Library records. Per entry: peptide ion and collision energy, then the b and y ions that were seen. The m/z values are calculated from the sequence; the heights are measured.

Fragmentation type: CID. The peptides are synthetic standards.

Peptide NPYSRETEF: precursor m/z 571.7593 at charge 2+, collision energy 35
166.086  9% (y1)
212.103  6% (b2)
295.129  10% (y2)
341.164  1% (y5²⁺)
374.175  9% (b6²⁺)
375.166  19% (b3)
396.177  4% (y3)
462.198  9% (b4)
466.211  44% (y7²⁺)
489.220  82% (b8²⁺)
514.738  100% (y8²⁺)
525.219  4% (y4)
618.299  6% (b5)
681.320  13% (y5)
747.342  9% (b6)
768.352  42% (y6)
848.390  35% (b7)
931.416  22% (y7)
977.432  25% (b8)
1028.468  1% (y8)

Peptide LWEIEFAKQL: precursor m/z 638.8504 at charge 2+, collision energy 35
260.160  23% (y2)
300.171  53% (b2)
368.205  1% (y6²⁺)
388.255  33% (y3)
429.213  38% (b3)
459.293  17% (y4)
489.269  2% (y8²⁺)
509.274  6% (b8²⁺)
542.297  19% (b4)
573.303  100% (b9²⁺)
582.308  12% (y9²⁺)
606.361  36% (y5)
671.340  19% (b5)
735.404  39% (y6)
818.408  17% (b6)
848.488  34% (y7)
889.445  58% (b7)
977.530  53% (y8)
1017.540  68% (b8)
1145.599  30% (b9)
1163.609  3% (y9)

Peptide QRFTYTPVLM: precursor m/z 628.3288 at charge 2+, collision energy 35
263.142  21% (y2)
285.167  2% (b2)
348.677  1% (b5²⁺)
362.211  1% (y3)
399.201  1% (b6²⁺)
432.235  1% (b3)
447.727  4% (b7²⁺)
459.264  26% (y4)
497.261  29% (b8²⁺)
533.283  2% (b4)
553.803  100% (b9²⁺)
560.311  8% (y5)
564.299  11% (y9²⁺)
696.346  9% (b5)
723.375  2% (y6)
797.394  28% (b6)
824.422  1% (y7)
894.447  1% (b7)
971.491  1% (y8)
993.515  39% (b8)
1106.599  6% (b9)
1127.592  1% (y9)

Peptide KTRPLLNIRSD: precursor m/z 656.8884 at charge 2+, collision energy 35
221.077  2% (y2)
230.150  2% (b2)
355.240  4% (b6²⁺)
359.198  3% (y6²⁺)
377.178  3% (y3)
386.251  24% (b3)
412.261  4% (b7²⁺)
464.267  4% (y8²⁺)
468.803  7% (b8²⁺)
483.304  8% (b4)
490.262  8% (y4)
542.317  32% (y9²⁺)
546.854  61% (b9²⁺)
590.370  42% (b10²⁺)
592.841  29% (y10²⁺)
596.388  7% (b5)
604.305  9% (y5)
709.472  7% (b6)
717.389  9% (y6)
823.515  13% (b7)
830.473  4% (y7)
927.526  100% (y8)
936.599  11% (b8)
1083.627  1% (y9)
1092.700  1% (b9)
1179.732  1% (b10)
1184.675  3% (y10)

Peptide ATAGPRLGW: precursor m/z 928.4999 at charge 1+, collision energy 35
301.151  1% (b4)
375.203  5% (y3)
531.304  2% (y4)
554.305  100% (b6)
628.357  40% (y5)
667.389  26% (b7)
685.378  48% (y6)
724.410  57% (b8)
756.415  57% (y7)
857.463  15% (y8)

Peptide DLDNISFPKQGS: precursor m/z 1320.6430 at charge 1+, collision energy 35
419.225  3% (y4)
458.188  1% (b4)
516.278  100% (y5)
571.272  4% (b5)
658.304  1% (b6)
663.346  23% (y6)
750.378  31% (y7)
805.373  11% (b7)
863.462  6% (y8)
902.425  2% (b8)
977.505  54% (y9)
1030.520  4% (b9)
1092.532  9% (y10)
1158.579  57% (b10)
1205.616  34% (y11)
1215.600  21% (b11)

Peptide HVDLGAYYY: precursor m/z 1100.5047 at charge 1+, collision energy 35
345.145  1% (y2)
352.162  2% (b3)
465.246  5% (b4)
508.208  2% (y3)
522.267  5% (b5)
579.245  1% (y4)
593.304  25% (b6)
636.266  1% (y5)
749.350  4% (y6)
756.367  64% (b7)
864.377  4% (y7)
919.431  100% (b8)
963.446  1% (y8)

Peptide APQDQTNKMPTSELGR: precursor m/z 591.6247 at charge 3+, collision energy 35
169.097  1% (b2)
175.119  1% (y1)
232.140  1% (y2)
237.637  1% (y4²⁺)
281.153  1% (y5²⁺)
297.156  1% (b3)
345.224  5% (y3)
380.203  41% (y7²⁺)
412.183  5% (b4)
442.217  4% (b8²⁺)
445.724  11% (y8²⁺)
474.267  4% (y4)
507.737  21% (b9²⁺)
540.241  6% (b5)
556.264  7% (b10²⁺)
561.299  15% (y5)
566.793  5% (y10²⁺)
606.788  1% (b11²⁺)
617.316  7% (y11²⁺)
641.289  3% (b6)
650.304  1% (b12²⁺)
662.347  14% (y6)
681.346  9% (y12²⁺)
714.825  3% (b13²⁺)
738.859  22% (y13²⁺)
755.332  4% (b7)
759.400  100% (y7)
771.367  2% (b14²⁺)
802.888  22% (y14²⁺)
851.415  3% (y15²⁺)
883.427  12% (b8)
890.440  5% (y8)
1014.467  17% (b9)
1018.535  1% (y9)
1132.578  1% (y10)
1212.568  1% (b11)
1233.626  1% (y11)
1476.711  1% (y13)

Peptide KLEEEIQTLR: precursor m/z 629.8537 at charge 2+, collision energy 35
175.119  1% (y1)
242.186  8% (b2)
288.203  4% (y2)
315.700  1% (y5²⁺)
371.229  9% (b3)
371.703  9% (b6²⁺)
380.222  1% (y6²⁺)
389.251  14% (y3)
444.743  1% (y7²⁺)
486.256  1% (b8²⁺)
500.271  9% (b4)
517.309  26% (y4)
542.798  1% (b9²⁺)
565.806  3% (y9²⁺)
629.314  1% (b5)
630.393  1% (y5)
742.398  11% (b6)
759.436  39% (y6)
870.457  10% (b7)
888.479  55% (y7)
971.504  3% (b8)
1017.521  100% (y8)
1084.589  7% (b9)
1130.605  75% (y9)

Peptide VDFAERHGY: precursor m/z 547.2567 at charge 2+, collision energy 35
182.081  2% (y1)
215.103  3% (b2)
239.103  4% (y2)
331.156  1% (y5²⁺)
362.171  5% (b3)
366.675  3% (y6²⁺)
376.162  5% (y3)
428.209  10% (b7²⁺)
433.208  2% (b4)
440.209  100% (y7²⁺)
456.720  23% (b8²⁺)
497.723  25% (y8²⁺)
532.263  13% (y4)
562.251  1% (b5)
661.305  13% (y5)
718.352  7% (b6)
732.342  15% (y6)
855.411  8% (b7)
879.411  11% (y7)
912.432  1% (b8)
994.438  2% (y8)

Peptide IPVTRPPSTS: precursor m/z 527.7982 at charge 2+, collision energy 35
207.098  1% (y2)
211.144  3% (b2)
284.184  1% (b5²⁺)
294.130  1% (y3)
310.213  2% (b3)
332.711  1% (b6²⁺)
373.196  1% (y7²⁺)
381.237  1% (b7²⁺)
391.182  1% (y4)
411.260  1% (b4)
422.730  2% (y8²⁺)
424.753  1% (b8²⁺)
471.256  100% (y9²⁺)
475.277  4% (b9²⁺)
488.235  9% (y5)
567.361  7% (b5)
644.336  3% (y6)
664.414  1% (b6)
745.384  14% (y7)
761.467  1% (b7)
844.452  17% (y8)
848.499  1% (b8)
941.505  4% (y9)
949.547  1% (b9)

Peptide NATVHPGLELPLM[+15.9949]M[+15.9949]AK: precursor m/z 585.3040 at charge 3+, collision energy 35
183.096  2% (y3²⁺)
186.087  9% (b2)
218.150  1% (y2)
262.135  1% (b5²⁺)
287.135  3% (b3)
313.156  1% (y5²⁺)
339.172  1% (b7²⁺)
361.682  75% (y6²⁺)
365.185  1% (y3)
395.714  2% (b8²⁺)
418.224  21% (y7²⁺)
460.235  8% (b9²⁺)
482.746  2% (y8²⁺)
512.221  6% (y4)
516.777  50% (b10²⁺)
523.262  8% (b5)
539.288  2% (y9²⁺)
565.304  5% (b11²⁺)
616.325  18% (y11²⁺)
620.315  1% (b6)
621.846  3% (b12²⁺)
625.305  4% (y5)
677.337  1% (b7)
684.854  7% (y12²⁺)
695.363  1% (b13²⁺)
722.358  100% (y6)
734.389  54% (y13²⁺)
768.881  1% (b14²⁺)
784.912  90% (y14²⁺)
790.421  3% (b8)
804.400  2% (b15²⁺)
820.431  9% (y15²⁺)
835.442  7% (y7)
919.463  14% (b9)
964.484  1% (y8)
1032.547  20% (b10)
1077.568  1% (y9)
1129.600  1% (b11)
1231.642  1% (y11)